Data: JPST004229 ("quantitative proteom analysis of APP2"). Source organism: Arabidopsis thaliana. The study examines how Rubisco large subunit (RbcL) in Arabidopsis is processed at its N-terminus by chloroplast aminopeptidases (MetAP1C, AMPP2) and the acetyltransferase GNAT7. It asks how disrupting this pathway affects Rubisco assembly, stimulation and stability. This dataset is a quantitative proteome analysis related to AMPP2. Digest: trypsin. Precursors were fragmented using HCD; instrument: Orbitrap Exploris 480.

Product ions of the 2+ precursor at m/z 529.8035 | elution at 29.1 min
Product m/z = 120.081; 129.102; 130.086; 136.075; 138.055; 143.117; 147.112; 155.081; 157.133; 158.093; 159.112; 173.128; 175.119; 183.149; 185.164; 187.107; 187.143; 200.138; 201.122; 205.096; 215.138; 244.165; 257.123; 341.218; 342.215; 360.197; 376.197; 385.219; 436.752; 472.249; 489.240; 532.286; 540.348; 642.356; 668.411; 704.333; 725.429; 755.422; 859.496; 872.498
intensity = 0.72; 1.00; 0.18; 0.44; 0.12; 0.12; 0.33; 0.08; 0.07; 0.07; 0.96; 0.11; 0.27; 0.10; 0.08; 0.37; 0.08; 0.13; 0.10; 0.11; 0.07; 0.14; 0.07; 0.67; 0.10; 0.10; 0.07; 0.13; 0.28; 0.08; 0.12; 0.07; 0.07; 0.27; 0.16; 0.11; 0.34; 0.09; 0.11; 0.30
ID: SVFGGAAKPPK - confident, 99%
Modified residues: none
Formula: C49H79N13O13
Monoisotopic mass: 1057.5920 Da
Precursor mass error: +0.4 ppm
Precursor neutral mass: 1057.592 Da
Termini: one end was not made by the enzyme
Ions assigned: 147.112 is y1; 244.165 is y2; 341.218 is y3; 540.348 is y5; 668.411 is y7; 725.429 is y8; 872.498 is y9; 436.752 is y9++; 187.107 is b2; 129.102 is y1-H2O; 130.086 is y1-NH3; 159.112 is a2; 200.138 is internal AK; 205.096 is internal FG; 257.123 is internal GGAA; 120.081 is F immonium